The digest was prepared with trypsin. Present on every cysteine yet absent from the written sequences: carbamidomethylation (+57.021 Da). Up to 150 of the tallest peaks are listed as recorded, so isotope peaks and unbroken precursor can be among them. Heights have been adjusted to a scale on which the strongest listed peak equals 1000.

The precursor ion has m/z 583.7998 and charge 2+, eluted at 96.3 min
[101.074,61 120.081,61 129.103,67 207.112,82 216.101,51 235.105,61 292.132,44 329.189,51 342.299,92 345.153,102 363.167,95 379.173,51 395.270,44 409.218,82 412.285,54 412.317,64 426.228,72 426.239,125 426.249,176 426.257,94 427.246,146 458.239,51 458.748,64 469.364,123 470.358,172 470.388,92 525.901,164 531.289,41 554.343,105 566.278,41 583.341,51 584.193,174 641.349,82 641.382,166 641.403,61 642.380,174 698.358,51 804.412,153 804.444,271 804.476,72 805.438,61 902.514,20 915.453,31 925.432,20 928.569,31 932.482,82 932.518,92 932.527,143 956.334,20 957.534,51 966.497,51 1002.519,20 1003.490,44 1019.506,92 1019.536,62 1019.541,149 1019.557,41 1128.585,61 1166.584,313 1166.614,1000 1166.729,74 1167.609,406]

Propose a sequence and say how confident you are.
- FSQYSKPGPR (prob. 99%)

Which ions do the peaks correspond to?
101.074 imm(Q); 120.081 imm(F); 207.112 a2; 235.105 b2; 329.189 y3; 345.153 b3-H2O; 363.167 b3; 409.218 y4-NH3; 426.249 y4; 458.239 y8-NH3++; 554.343 y5; 641.382 y6; 804.444 y7; 805.438 y7 M+1; 915.453 y8-NH3; 932.482 y8; 1002.519 y9-NH3; 1019.536 y9; 1166.614 prec; 1167.609 prec M+1